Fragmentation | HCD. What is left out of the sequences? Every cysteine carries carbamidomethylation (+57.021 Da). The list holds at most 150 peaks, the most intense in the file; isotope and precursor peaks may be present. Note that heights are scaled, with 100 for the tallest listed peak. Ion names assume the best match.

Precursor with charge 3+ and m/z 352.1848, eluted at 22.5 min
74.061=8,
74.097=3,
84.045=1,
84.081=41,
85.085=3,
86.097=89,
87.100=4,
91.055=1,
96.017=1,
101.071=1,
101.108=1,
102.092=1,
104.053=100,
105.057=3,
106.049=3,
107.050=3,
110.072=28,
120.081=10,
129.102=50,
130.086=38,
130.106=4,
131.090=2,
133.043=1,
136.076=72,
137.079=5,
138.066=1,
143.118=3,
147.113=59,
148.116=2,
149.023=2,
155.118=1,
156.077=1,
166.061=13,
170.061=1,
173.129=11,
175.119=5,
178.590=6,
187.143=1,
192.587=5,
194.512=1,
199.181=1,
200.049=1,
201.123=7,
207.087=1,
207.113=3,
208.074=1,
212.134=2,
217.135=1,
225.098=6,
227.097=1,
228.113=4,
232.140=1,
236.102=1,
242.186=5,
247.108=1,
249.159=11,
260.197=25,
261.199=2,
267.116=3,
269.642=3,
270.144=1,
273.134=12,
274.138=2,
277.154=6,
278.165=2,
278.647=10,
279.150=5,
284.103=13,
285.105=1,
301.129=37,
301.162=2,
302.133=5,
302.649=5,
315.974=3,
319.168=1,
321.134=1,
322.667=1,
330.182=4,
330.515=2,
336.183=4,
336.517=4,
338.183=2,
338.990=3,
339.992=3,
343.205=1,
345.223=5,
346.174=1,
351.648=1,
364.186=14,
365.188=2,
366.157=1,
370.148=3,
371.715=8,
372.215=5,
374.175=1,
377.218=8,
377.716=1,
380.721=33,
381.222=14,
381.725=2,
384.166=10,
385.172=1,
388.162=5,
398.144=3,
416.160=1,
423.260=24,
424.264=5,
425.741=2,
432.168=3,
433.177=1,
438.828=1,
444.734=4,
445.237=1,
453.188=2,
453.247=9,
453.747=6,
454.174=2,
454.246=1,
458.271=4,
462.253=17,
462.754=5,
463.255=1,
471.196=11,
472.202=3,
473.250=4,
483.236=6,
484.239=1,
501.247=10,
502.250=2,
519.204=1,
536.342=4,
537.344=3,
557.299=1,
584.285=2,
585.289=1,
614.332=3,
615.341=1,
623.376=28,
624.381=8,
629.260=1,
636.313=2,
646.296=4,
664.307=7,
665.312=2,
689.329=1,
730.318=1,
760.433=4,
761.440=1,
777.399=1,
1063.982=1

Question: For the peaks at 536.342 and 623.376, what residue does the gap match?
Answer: The interval measures 87.034 and matches serine (S), residue mass 87.032.

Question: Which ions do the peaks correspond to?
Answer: y1 +K = 147.113, y1 2+ = 74.061, y2 +L = 260.197, y3 +Y = 423.260, y3 2+ = 212.134, y4 +L = 536.342, y5 +S = 623.376, y6 +H = 760.433, y6 2+ = 380.721, y7 2+ +Y = 462.253, b3 +MYH = 432.168, b4 +S = 519.204, y1-H2O = 129.102, y1-NH3 = 130.086, y2-H2O = 242.186, y6-H2O 2+ = 371.715, y7-H2O 2+ = 453.247, a2 = 267.116, int(SL-CO) = 173.129, int(SL) = 201.123, int(HS-H2O) = 207.087, int(HS) = 225.098, int(LY-CO) = 249.159, int(YH-CO) = 273.134, int(LY) = 277.154, int(YH) = 301.129, int(HSL) = 338.183, int(SLY-H2O) = 346.174, int(SLY) = 364.186, int(YHS-H2O) = 370.148, int(YHS) = 388.162, int(YHSL) = 501.247, Imm-K-NH3 = 84.081, Imm-L/I = 86.097, Imm-K = 101.108, Imm-M = 104.053, Imm-H = 110.072, Imm-Y = 136.076, Imm-K-NH3 isotope = 85.085, Imm-L/I isotope = 87.100, Imm-M isotope = 105.057, y1-H2O isotope = 130.106, y1-NH3 isotope = 131.090, Imm-Y isotope = 137.079, y1 isotope = 148.116, y2 isotope = 261.199, int(YH-CO) isotope = 274.138, int(YH) isotope = 302.133, int(SLY) isotope = 365.188, y6-H2O 2+ isotope = 372.215, y6 2+ isotope = 381.222, y6 2+ 2nd isotope = 381.725, y3 isotope = 424.264, y7-H2O 2+ isotope = 453.747, y7-H2O 2+ 2nd isotope = 454.246, y7 2+ isotope = 462.754, y7 2+ 2nd isotope = 463.255, int(YHSL) isotope = 502.250, y5 isotope = 624.381, y6 isotope = 761.440

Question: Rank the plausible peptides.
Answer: MYHSLYLK [0.99]

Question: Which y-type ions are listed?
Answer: y1, y2, y3, y4, y5, y6 and y7.